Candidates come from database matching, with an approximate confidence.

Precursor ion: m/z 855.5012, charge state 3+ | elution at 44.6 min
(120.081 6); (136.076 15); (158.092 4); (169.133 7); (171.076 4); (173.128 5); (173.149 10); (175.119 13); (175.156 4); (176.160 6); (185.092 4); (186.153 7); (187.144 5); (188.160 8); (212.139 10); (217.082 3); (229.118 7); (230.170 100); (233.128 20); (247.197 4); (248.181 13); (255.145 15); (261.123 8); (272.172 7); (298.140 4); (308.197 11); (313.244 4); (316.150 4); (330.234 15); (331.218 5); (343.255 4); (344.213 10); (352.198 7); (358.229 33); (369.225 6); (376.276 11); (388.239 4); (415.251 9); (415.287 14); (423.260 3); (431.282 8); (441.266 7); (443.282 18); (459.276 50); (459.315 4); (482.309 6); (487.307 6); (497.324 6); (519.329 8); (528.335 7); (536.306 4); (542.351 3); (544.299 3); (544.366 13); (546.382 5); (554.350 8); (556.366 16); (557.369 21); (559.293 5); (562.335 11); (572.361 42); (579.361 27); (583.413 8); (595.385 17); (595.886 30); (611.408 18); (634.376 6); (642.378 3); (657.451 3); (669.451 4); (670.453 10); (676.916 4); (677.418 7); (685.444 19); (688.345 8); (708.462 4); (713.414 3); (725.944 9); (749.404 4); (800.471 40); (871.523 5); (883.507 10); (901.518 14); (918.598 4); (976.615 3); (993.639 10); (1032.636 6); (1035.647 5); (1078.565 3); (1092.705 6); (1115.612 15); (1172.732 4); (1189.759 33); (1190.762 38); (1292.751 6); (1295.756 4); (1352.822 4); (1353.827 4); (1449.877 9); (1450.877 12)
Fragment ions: y1 175.12; y2 272.17; y4 482.31; y5 579.36; y7 993.64; y7++ 497.32; y8 1092.71; y9 1189.76; y9++ 595.39; y10 1352.82; y10++ 676.92; y11 1449.88; b1 358.23; b2 459.28; b3 572.36; b4 685.44; b5 800.47; b6 901.52; b8 1115.61; y1-NH3 158.09; y2-NH3 255.15; y5-NH3 562.34; y7-NH3 976.62; y9-NH3 1172.73; b2-H2O 441.27; b3-H2O 554.35; b6-H2O 883.51; a1 330.23; a2 431.28; a3 544.37; a4 657.45; DT internal 217.08; ID internal 229.12; PY-CO internal 233.13; PY internal 261.12; DTV-H2O internal 298.14; PPL internal 308.20; DTV internal 316.15; GK[TMT6plex] internal 415.29; PVGK[TMT6plex] internal 611.41; PVGK[TMT6plex]P internal 708.46; PYPVGK[TMT6plex] internal 871.52; imm(Y) 136.08; cleaved tag 230.17; y9 isotope 1190.76; y10 isotope 1353.83; y11 isotope 1450.88
Possible peptides:
* [TMT6plex]-QTIIDTVDPYPVGK[TMT6plex]PPLPR (0.98)
Modified residues: a TMT 6/10/11-plex tag on the N-terminus and a TMT 6/10/11-plex tag on K14; Molecular formula: C113[13C]8H196N26[15N]2O32; Error: +1.5 ppm; Intensity explained: 66%; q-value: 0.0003; Organism: Rattus norvegicus; Stretches of unproven order: V7-D8, G13-K14, P16-L17
Probable second peptide in the scan: [TMT6plex]-TGVFPETPWVPPR [z=2] - y3 369.23; b2 388.24; b3 487.31; b4 634.38; y9 1078.57

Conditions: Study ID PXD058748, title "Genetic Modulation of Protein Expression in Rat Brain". The material is from Rattus norvegicus. The sample: material: whole brain. Protease for the digest: trypsin. How were the spectra acquired? On Orbitrap Fusion, using HCD.